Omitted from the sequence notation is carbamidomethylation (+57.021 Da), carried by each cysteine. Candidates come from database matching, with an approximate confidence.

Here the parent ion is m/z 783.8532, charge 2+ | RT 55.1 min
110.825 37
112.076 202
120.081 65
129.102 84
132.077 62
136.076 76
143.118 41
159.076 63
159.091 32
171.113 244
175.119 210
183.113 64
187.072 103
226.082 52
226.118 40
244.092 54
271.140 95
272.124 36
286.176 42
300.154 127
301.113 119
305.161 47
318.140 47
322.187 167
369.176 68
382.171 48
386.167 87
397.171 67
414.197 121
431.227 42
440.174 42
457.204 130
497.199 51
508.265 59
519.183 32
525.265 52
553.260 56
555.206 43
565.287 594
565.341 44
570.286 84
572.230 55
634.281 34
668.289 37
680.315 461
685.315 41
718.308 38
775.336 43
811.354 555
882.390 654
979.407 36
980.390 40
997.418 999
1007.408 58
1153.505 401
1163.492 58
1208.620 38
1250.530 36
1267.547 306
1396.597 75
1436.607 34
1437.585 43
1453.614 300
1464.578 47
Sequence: IGENK[+27.9949]DAMDGWFR [0.90]
Precursor mass error: -0.9 ppm | Observed mass: 1565.692 Da
Fragment ions:
175.119,y1
322.187,y2
508.265,y3
565.287,y4
680.315,y5
811.354,y6
882.390,y7
997.418,y8
1153.505,y9
1267.547,y10
634.281,y10^2
1396.597,y11
1453.614,y12
171.113,b2
300.154,b3
414.197,b4
570.286,b5
685.315,b6
305.161,y2-17
979.407,y8-18
980.390,y8-17
1250.530,y10-17
718.308,y12-18^2
397.171,b4-17
553.260,b5-17
668.289,b6-17
143.118,a2
775.336,precursor-17^2
159.076,int. GE-28
187.072,int. GE
226.082,int. EN-18
244.092,int. EN
271.140,int. NK[+27.9949]
272.124,int. K[+27.9949]D
301.113,int. GEN
386.167,int. NK[+27.9949]D
457.204,int. GENK[+27.9949]
120.081,immonium F
159.091,immonium W

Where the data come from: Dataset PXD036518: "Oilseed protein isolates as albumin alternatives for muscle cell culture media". The study tests bulk oilseed protein isolates from rapeseed, cottonseed and soybean as cheap replacements for recombinant albumin in serum-free media for bovine muscle stem cells. The isolates were characterized by shotgun proteomics to relate their protein composition to their function in culture. Recorded for this sample: organism: Glycine max; material: soybean protein isolate; extract: alkaline extraction, acid precipitation, soluble at pH 7.2, ultrafiltration 3 kDa. Enzyme used for proteolysis: trypsin. The fragmentation method was HCD, and the measurements were made on Orbitrap Exploris 480.